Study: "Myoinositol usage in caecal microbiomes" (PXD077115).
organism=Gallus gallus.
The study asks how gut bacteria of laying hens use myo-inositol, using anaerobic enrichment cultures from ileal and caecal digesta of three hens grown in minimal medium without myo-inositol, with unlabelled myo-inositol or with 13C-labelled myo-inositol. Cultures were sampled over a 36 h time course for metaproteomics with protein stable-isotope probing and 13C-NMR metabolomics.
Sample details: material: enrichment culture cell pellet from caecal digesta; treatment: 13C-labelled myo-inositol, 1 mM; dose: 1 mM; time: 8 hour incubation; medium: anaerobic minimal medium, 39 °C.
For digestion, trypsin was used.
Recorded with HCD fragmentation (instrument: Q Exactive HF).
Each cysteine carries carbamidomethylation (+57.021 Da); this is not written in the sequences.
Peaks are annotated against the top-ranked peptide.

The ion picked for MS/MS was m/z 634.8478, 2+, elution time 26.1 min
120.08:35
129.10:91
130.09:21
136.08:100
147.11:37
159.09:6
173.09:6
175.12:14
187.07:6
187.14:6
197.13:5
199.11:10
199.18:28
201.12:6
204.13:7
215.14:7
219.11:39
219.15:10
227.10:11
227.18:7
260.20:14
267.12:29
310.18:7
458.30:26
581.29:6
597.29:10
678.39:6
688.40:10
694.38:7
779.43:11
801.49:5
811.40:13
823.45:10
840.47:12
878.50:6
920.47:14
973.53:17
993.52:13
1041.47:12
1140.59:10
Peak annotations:
- y1+, 147.11
- y2+, 260.20
- y4+, 458.30
- y6+, 678.39
- y7+, 779.43
- y8+, 878.50
- y9+, 993.52
- y10+, 1140.59
- b7+, 811.40
- y1-H2O+, 129.10
- y1-NH3+, 130.09
- int. TL-CO, 187.14
- int. TL-H2O, 197.13
- int. PT, 199.11
- int. VT, 201.12
- int. TL, 215.14
- immonium F, 120.08
- immonium Y, 136.08
Best candidate: KFDVTGYPTLK
Certainty: 0.99
Modified residues: none
Molecular formula: C60H93N13O17
Error: -0.2 ppm
Bonds covered: 8 of 10
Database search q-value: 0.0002
Residues the ladder does not order: G6-Y7, P8-T9